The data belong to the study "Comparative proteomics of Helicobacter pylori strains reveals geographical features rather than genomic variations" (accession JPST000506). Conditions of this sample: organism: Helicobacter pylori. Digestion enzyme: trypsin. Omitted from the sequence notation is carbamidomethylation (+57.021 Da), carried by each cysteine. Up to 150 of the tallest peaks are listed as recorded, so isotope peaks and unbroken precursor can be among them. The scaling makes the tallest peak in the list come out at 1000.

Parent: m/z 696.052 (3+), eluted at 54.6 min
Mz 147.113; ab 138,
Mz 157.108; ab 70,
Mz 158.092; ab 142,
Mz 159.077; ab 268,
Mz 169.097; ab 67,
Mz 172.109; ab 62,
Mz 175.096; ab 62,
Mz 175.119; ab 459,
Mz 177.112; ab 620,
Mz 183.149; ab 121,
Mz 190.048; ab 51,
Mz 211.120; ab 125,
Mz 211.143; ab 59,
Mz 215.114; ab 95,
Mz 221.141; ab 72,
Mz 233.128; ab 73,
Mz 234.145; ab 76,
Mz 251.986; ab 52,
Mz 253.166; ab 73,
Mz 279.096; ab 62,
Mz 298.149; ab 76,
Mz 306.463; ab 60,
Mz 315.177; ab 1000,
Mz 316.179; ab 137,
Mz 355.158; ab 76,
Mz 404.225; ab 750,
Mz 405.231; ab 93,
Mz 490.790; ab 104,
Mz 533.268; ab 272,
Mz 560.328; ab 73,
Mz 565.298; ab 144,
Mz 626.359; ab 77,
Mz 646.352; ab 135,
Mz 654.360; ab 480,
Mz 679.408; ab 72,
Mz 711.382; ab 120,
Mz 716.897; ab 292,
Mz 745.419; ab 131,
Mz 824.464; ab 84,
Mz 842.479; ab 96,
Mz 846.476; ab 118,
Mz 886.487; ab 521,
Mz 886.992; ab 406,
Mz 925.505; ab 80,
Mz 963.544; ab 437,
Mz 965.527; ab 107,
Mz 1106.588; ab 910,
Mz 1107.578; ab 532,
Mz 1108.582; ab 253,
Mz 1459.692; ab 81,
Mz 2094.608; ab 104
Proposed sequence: SARPIEGLRPYTVLETAGR
Conf.: near certain, 99%
Modifications: none | Calculated mass: 2085.1331 Da | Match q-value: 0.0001 | Measured neutral mass: 2085.134 Da
Marked peaks: 315.18 is b(3) | 1106.59 is y(10) | 404.23 is y(4) | 886.49 is y(16)^2+ | 654.36 is b(6) | 175.12 is y(1) | 963.54 is b(9)-NH3 | 886.99 is y(16)^2+ M+1 | 716.90 is y(13)^2+ | 533.27 is y(5) | 159.08 is b(2) | 158.09 is b(3)^2+ | 316.18 is b(3) M+1 | 646.35 is y(6) | 745.42 is y(7) | 183.15 is internal PI-CO | 711.38 is b(7) | 846.48 is y(8) | 490.79 is b(9)^2+ | 215.11 is y(2)-NH3 | 405.23 is y(4) M+1 | 824.46 is b(8) | 626.36 is a(6) | 298.15 is b(3)-NH3 | 157.11 is y(1)-H2O | 211.14 is internal PI